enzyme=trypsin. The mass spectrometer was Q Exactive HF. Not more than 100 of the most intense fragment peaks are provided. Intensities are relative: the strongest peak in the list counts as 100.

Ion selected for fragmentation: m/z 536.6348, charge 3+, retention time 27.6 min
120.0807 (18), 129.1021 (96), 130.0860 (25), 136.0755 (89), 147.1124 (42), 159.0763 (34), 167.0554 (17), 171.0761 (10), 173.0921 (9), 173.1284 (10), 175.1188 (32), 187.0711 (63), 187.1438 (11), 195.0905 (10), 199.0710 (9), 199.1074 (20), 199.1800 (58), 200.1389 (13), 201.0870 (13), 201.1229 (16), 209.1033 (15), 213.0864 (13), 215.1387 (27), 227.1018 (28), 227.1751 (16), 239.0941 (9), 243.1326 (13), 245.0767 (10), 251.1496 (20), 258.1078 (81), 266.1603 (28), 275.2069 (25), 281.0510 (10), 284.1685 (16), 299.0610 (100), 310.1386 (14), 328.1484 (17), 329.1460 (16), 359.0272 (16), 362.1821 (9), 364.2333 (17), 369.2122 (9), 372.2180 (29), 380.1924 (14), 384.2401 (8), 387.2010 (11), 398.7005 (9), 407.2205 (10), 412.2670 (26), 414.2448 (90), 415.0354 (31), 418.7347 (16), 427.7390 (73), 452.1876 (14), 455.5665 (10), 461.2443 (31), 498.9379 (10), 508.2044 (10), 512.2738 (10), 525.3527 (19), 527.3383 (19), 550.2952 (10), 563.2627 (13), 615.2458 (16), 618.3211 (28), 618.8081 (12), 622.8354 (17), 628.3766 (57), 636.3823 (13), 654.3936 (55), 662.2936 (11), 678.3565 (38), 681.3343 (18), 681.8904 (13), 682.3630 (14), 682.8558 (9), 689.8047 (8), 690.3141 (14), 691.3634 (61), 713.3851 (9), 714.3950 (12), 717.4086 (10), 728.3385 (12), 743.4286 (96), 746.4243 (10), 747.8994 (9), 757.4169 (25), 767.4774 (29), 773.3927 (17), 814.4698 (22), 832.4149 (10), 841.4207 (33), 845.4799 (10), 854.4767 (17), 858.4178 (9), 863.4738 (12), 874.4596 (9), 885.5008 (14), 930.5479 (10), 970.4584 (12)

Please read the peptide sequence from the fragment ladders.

The precursor's neutral mass is 1606.883 Da, given m/z 536.6348 and charge 3+.

Series: y; read from: C-terminus; start: water plus a proton (19.018):
y1 147.1124: +128.0946 = K
y2 275.2069: +128.0945 = K
y3 412.2670: +137.0601 = H
y4 525.3527: +113.0857 = L/I
y5 654.3936: +129.0409 = E
y6 767.4774: +113.0838 = L/I
y7 930.5479: +163.0705 = Y
Subtract the last y ion from the whole peptide (MH+): 677.34 = a stretch of undetermined residues

b ions read from the N-terminal end; the starting point is a proton (1.007):
b2 227.1751: +226.1678 = possibly L/I + L/I
b3 364.2333: +137.0582 = H
b? 550.2952: +186.0619 = a gap, perhaps W, or A + D, or E + G
b? 678.3565: +128.0613 = Q
b? 841.4207: +163.0642 = Y

What the steps support is <gap 226.1678>H<gap 186.0619>QYLELHKK; they leave the rest open. Any L could be I.

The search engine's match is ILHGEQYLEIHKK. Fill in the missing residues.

226.1678: IL, 226.168 by calculation
186.0619: GE, 186.064 by calculation
Calculated mass 1606.883 Da; observed 1606.883 Da.

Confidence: near certain
Peak annotations:
| m/z | ion |
|---|---|
| 129.1021 | y1-18 |
| 130.0860 | y1-17 |
| 136.0755 | imm Y |
| 147.1124 | y1 |
| 199.1800 | a2 |
| 227.1751 | b2 |
| 275.2069 | y2 |
| 362.1821 | internal EIH-18 |
| 364.2333 | b3 |
| 380.1924 | internal EIH |
| 384.2401 | y6^2 |
| 412.2670 | y3 |
| 452.1876 | internal HGEQ |
| 461.2443 | y11^3 |
| 498.9379 | y12^3 |
| 525.3527 | y4 |
| 550.2952 | b5 |
| 622.8354 | y10^2 |
| 636.3823 | y5-18 |
| 654.3936 | y5 |
| 678.3565 | b6 |
| 682.3630 | y11-18^2 |
| 682.8558 | y11-17^2 |
| 691.3634 | y11^2 |
| 747.8994 | y12^2 |
| 767.4774 | y6 |
| 841.4207 | b7 |
| 930.5479 | y7 |
Likely interfering peptide: DAAAPATVVEK/2 at m/z 536.29, with b2 187.0711, b3 258.1078, b4 329.1460, y7 743.4286, y8 814.4698, y9 885.5008